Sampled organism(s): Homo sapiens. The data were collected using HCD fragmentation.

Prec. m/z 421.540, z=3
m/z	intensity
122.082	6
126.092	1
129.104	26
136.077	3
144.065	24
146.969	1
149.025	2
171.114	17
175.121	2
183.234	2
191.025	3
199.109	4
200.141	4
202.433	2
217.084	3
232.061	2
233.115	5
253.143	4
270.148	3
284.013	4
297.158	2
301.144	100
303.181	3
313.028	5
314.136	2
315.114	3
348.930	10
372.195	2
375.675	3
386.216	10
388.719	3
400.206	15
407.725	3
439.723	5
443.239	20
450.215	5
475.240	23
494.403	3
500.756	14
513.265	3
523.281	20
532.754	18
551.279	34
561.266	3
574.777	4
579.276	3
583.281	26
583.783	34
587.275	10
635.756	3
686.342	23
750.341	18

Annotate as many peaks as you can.
* 136.077 = imm(Y)
* 171.114 = a2
* 175.121 = y1
* 199.109 = b2
* 303.181 = y2
* 314.136 = b3
* 375.675 = y5++
* 386.216 = y3-CH4SO
* 400.206 = precursor-CH4SO+++
* 407.725 = y6-CH4SO++
* 439.723 = y6++
* 443.239 = y7-CH4SO++
* 450.215 = y3
* 475.240 = y7++
* 500.756 = y8-CH4SO++
* 513.265 = b5
* 523.281 = y4-CH4SO
* 532.754 = y8++
* 551.279 = y9-CH4SO++
* 583.281 = y9++
* 583.783 = y9++ isotope
* 587.275 = y4
* 686.342 = y5-CH4SO
* 750.341 = y5

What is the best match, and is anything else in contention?
PTDAKYHM(ox)QR
Match probability: 0.99
Other contenders: none in contention

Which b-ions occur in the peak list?
b2, b3 and b5.

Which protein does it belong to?
Hsp90 co-chaperone Cdc37 (CDC37, Q16543), residues 326 to 335.